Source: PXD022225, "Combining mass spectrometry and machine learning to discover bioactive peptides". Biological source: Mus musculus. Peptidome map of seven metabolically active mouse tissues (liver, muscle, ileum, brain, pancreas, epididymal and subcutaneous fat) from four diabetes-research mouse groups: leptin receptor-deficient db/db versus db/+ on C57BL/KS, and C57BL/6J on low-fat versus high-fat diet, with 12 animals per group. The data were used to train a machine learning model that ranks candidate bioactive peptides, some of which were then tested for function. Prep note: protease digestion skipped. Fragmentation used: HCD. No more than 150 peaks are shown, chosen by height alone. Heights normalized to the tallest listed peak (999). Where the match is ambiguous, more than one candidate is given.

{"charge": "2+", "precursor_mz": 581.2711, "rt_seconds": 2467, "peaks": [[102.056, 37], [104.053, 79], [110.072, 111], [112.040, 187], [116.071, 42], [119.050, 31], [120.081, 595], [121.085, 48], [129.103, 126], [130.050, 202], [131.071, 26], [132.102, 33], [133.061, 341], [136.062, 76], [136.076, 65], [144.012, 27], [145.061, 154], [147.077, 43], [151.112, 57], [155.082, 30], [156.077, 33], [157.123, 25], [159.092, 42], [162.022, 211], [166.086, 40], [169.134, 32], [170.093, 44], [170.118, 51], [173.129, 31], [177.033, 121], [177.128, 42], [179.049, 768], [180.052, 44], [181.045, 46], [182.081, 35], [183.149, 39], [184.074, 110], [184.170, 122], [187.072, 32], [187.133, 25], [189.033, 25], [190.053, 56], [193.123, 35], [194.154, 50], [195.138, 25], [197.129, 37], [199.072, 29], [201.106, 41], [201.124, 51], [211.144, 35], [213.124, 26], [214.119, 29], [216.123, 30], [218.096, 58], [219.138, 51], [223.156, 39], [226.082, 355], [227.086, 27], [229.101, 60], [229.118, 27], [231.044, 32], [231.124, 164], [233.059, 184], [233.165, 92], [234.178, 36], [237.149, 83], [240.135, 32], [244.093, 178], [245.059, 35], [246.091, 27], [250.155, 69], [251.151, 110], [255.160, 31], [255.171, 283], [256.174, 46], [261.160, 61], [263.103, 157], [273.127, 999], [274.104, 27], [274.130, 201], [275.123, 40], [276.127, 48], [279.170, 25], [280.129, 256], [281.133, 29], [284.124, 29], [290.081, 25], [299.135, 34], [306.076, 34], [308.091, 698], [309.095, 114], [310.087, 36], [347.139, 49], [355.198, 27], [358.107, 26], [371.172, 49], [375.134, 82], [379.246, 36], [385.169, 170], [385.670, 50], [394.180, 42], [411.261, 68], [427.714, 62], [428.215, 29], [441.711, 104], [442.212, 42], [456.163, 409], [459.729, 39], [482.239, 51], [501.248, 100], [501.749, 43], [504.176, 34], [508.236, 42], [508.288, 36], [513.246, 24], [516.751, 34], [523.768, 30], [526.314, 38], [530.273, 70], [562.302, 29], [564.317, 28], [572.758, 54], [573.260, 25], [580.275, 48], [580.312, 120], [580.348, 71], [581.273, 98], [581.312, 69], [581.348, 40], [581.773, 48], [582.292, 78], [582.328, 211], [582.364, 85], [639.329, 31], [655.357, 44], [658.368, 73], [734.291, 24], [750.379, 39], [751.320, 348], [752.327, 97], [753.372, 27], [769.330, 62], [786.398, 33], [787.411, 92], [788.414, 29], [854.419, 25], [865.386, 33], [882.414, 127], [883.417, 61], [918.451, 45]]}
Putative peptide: (+42.01)-SNMEKHLFN
Confidence: very strong, 99%
Modified residues: acetylation on the N-terminus
Matched intensity: 33%
Cleavages seen: 8 of 8
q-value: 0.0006
Precursor neutral mass: 1160.528 Da
Order taken from the database: none
Fragment annotation: 133.061 y1 | 280.129 y2 | 530.273 y4 | 658.368 y5 | 787.411 y6 | 918.451 y7 | 459.729 y7++ | 516.751 y8++ | 130.050 b1 | 244.093 b2 | 375.134 b3 | 504.176 b4 | 769.330 b6 | 385.169 b6++ | 882.414 b7 | 441.711 b7++ | 263.103 y2-NH3 | 513.246 y4-NH3 | 508.236 y8-NH3++ | 226.082 b2-H2O | 358.107 b3-NH3 | 751.320 b6-H2O | 865.386 b7-NH3 | 102.056 a1 | 347.139 a3 | 854.419 a7 | 572.758 precursor-NH3++ | 581.273 precursor++ | 379.246 internal KHL | 508.288 internal EKHL | 526.314 internal KHLF | 104.053 imm. M | 110.072 imm. H | 120.081 imm. F | 121.085 imm. F isotope | 227.086 b2-H2O isotope | 281.133 y2 isotope | 385.670 b6++ isotope | 442.212 b7++ isotope | 573.260 precursor-NH3++ isotope | 581.773 precursor++ isotope | 752.327 b6-H2O isotope | 788.414 y6 isotope | 883.417 b7 isotope